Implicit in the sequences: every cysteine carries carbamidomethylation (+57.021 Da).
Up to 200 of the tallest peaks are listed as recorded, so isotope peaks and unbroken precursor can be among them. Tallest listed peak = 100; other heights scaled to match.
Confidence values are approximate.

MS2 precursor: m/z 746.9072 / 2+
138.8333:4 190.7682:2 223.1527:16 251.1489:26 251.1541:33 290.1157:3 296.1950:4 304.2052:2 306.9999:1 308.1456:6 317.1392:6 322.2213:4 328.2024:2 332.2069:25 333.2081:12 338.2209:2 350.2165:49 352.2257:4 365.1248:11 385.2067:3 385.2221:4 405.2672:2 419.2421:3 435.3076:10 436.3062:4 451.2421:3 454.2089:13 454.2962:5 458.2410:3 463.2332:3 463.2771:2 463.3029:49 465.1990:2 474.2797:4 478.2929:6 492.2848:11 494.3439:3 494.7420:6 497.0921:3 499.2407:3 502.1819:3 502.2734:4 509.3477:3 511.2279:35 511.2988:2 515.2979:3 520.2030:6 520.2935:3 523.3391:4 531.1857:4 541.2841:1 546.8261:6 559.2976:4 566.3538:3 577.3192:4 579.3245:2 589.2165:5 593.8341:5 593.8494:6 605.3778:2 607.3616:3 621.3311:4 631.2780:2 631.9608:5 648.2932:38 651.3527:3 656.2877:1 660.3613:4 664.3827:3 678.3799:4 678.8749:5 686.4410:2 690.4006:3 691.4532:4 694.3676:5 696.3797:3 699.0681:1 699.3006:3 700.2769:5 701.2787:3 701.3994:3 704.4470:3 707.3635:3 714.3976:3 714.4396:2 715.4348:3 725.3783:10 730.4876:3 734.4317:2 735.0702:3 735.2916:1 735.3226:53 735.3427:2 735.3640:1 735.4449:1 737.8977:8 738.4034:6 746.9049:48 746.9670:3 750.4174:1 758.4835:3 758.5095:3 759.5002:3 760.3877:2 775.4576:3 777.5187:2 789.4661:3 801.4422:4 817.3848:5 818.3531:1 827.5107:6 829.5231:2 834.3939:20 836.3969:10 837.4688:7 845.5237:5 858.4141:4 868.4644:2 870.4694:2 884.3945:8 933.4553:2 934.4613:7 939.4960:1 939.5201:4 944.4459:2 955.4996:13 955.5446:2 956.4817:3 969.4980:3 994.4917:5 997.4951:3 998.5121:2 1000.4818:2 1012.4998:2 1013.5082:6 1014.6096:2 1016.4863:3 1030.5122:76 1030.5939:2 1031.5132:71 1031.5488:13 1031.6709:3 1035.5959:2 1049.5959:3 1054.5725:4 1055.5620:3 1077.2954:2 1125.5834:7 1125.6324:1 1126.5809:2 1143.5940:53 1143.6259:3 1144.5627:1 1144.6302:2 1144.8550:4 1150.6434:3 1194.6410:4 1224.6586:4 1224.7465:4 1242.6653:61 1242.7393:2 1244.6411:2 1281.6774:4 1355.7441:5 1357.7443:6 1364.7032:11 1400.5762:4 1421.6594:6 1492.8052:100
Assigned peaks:
- 1492.8052: precursor
- 1030.5122: y9
- 1031.5132: y9 M+1
- 1242.6653: y11
- 735.3226: y6
- 1143.5940: y10
- 463.3029: b4
- 350.2165: b3
- 746.9049: precursor^2+
- 648.2932: y5
- 511.2279: y4
- 251.1489: b2
- 332.2069: b3-H2O
- 834.3939: y7
- 223.1527: a2
- 454.2089: y3
- 333.2081: b3-H2O M+1
- 365.1248: internal-GFC
- 435.3076: a4
- 737.8977: precursor-H2O^2+
- 1125.5834: y10-H2O
- 827.5107: b8-H2O
- 738.4034: precursor-H2O^2+ M+1
- 845.5237: b8
- 1355.7441: y12
- 593.8341: b11^2+
- 322.2213: a3
- 296.1950: internal-PVV
- 678.3799: y12^2+
- 1224.6586: y11-H2O
- 502.1819: internal-HGFC
- 758.4835: b7
- 290.1157: y2-NH3
- 1126.5809: y10-H2O M+1
- 1012.4998: y9-H2O
- 933.4553: y8
- 511.2988: b10-H2O^2+
Best match: HLVLPVVSHGFCK (prob. 0.99)
Modified residues: only the fixed ones
Monoisotopic mass: 1491.8020 Da
Backbone bonds with an ion: 11 of 12
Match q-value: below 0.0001
Precursor neutral mass: 1491.800 Da

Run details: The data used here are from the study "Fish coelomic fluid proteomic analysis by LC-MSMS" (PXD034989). Peptides were produced with trypsin as the protease. Measured on timsTOF Pro.